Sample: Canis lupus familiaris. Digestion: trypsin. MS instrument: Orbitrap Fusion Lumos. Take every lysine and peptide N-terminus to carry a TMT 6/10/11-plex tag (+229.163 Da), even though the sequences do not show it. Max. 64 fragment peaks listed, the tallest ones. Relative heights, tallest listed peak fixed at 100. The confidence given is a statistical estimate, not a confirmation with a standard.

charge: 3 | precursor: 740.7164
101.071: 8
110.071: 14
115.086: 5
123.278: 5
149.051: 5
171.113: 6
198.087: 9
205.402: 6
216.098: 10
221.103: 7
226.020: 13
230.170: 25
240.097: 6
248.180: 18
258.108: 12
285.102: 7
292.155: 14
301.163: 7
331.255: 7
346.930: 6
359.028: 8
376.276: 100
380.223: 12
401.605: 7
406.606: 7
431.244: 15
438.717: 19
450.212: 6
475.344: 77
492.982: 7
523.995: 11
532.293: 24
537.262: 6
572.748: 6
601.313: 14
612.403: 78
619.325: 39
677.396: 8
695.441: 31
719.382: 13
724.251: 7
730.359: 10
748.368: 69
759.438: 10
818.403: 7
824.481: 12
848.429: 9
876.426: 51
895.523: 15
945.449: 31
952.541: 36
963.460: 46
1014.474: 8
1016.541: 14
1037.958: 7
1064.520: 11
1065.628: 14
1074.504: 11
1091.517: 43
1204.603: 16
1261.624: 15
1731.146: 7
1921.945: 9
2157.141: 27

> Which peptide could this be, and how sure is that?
{"SNTSEQSQLGAEM[Oxidation]HVK": 0.99}

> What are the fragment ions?
376.28 [y1], 612.40 [y3], 475.34 [y2], 748.37 [b5], 876.43 [b6], 963.46 [b7], 1091.52 [b8], 619.33 [b4], 952.54 [y7-64], 945.45 [b7-18], 695.44 [y4-64], 230.17 [cleaved tag], 532.29 [b3], 1204.60 [b9], 895.52 [y6-64], 1261.62 [b10], 431.24 [b2], 601.31 [b4-18], 110.07 [Imm-H], 1065.63 [y8-64], 1016.54 [y7], 719.38 [parent-64^3], 380.22 [y4^2], 824.48 [y5-64], 258.11 [EQ internal], 759.44 [y4], 730.36 [b5-18], 216.10 [NT internal], 198.09 [NT-18 internal], 848.43 [a6], 101.07 [Imm-Q], 285.10 [M[Oxidation]H internal], 171.11 [LG internal], 240.10 [EQ-18 internal]

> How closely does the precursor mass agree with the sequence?
The calculated value is m/z 740.7159, and the resulting error is +0.7 ppm.

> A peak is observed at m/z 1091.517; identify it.
The m/z 1091.517 peak is b8, meaning the first 8 residues (SNTSEQSQ), charge 1+.

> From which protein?
Cingulin like 1 (CGNL1, A0A8I3Q4H9), residues 804 to 819 (not unique: other genes encoding it, 3).